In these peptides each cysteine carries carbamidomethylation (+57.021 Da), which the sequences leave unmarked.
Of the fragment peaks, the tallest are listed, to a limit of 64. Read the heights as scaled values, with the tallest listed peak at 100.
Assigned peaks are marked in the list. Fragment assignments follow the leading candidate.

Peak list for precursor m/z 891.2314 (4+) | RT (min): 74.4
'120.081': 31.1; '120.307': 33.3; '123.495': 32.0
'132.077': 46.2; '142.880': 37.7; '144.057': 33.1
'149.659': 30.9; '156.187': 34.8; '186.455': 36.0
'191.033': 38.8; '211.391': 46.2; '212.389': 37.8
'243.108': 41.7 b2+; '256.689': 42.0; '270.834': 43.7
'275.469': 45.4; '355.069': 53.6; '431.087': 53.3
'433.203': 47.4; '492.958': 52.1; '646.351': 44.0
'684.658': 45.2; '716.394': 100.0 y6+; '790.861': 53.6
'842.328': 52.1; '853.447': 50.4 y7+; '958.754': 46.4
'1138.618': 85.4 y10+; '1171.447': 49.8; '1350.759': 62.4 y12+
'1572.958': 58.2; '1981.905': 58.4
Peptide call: NQPELSEDTIKKAVESLSLELVLTAHPTEITR
Reliability: about even
Close rivals: none
Precursor neutral mass: 3560.896 Da

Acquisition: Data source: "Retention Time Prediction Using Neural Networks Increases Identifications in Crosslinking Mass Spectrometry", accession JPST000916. This one is from Escherichia coli. The study develops a neural network (xiRT) to predict chromatographic retention times of crosslinked peptides and uses them to rescore crosslink identifications. Data come from a DSS-crosslinked E. coli lysate separated by SEC, SCX, hSAX and reversed-phase chromatography, and from a crosslinked Fanconi anaemia monoubiquitin ligase complex separated by SCX and reversed phase. Conditions of this sample: material: Fanconi anaemia monoubiquitin ligase complex; extract: SCX fractionation; fraction: SCX 25 to 28. Digest: trypsin. MS instrument: Q Exactive.